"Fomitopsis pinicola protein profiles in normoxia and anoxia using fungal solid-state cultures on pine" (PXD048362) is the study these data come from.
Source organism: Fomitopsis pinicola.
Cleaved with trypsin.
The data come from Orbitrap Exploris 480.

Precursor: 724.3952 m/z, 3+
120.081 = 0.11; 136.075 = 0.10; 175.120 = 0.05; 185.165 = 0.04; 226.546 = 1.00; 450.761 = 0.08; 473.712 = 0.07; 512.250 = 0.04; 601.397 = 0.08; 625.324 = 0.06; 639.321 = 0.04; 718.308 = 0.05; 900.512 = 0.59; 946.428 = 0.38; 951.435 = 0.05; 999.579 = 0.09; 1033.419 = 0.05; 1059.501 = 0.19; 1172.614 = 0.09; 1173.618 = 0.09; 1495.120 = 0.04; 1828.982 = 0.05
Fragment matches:
y1 175.120
y5 601.397
y8 900.512
y8 2+ 450.761
y9 999.579
b6 718.308
b8 946.428
b8 2+ 473.712
b9 1059.501
b10 1172.614
imm(Y) 136.075
b10 iso1 1173.618
Rank 1: DRDAPYLDILVPSDTLVLR
Match confidence: 90%
Other contenders: none
Mods: none; Formula: C97H159N25O31; Precursor mass error: +0.2 ppm; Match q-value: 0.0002; From protein: Arrestin C-terminal-like domain-containing protein (FOMPIDRAFT_1021831, S8G2X7); Precursor neutral mass: 2170.164 Da